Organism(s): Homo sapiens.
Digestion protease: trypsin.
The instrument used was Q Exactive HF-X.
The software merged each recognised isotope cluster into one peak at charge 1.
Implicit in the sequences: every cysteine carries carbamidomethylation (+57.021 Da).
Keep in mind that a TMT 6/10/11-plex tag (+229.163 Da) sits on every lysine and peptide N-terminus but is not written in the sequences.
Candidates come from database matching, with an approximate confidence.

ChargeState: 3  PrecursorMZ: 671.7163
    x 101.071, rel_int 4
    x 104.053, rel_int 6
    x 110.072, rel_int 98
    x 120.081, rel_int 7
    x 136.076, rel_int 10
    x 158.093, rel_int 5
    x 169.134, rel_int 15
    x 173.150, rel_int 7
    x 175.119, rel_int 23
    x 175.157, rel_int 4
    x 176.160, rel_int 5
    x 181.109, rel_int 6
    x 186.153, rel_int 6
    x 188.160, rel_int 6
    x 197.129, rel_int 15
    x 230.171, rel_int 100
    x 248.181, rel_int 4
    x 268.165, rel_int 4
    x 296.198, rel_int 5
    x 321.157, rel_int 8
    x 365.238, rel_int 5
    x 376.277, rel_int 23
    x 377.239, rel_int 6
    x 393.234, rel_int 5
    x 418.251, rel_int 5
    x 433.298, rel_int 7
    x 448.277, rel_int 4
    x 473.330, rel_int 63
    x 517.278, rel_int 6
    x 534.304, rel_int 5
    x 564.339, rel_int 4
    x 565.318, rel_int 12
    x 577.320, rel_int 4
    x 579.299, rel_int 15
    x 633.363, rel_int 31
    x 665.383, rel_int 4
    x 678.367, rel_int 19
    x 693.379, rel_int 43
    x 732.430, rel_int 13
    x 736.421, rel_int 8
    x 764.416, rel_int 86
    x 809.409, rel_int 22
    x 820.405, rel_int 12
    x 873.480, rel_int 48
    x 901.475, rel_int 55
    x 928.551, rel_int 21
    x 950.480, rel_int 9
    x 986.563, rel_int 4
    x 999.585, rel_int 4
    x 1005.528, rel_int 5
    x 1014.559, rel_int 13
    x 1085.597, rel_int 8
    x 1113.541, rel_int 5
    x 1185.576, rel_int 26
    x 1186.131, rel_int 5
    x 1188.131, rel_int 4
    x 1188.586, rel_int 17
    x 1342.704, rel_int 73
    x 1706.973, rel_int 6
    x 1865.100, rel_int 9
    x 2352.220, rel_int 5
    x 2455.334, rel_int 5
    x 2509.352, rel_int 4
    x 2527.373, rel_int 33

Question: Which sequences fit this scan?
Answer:
- STFQAHLAPVVCPK, 0.99

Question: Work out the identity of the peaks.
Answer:
m/z 230.171: cleaved tag
m/z 110.072: H immonium
m/z 764.416: b5
m/z 473.330: y2
m/z 901.475: b6
m/z 873.480: a6
m/z 693.379: b4
m/z 633.363: y3
m/z 376.277: y1
m/z 928.551: y6
m/z 169.134: internal-PV-CO
m/z 197.129: internal-PV
m/z 732.430: y4
m/z 1014.559: b7
m/z 565.318: b3
m/z 736.421: a5
m/z 1085.597: b8
m/z 120.081: F immonium
m/z 296.198: internal-PVV
m/z 418.251: b2
m/z 665.383: a4
m/z 999.585: y7
m/z 101.071: Q immonium
m/z 268.165: internal-APV
m/z 986.563: a7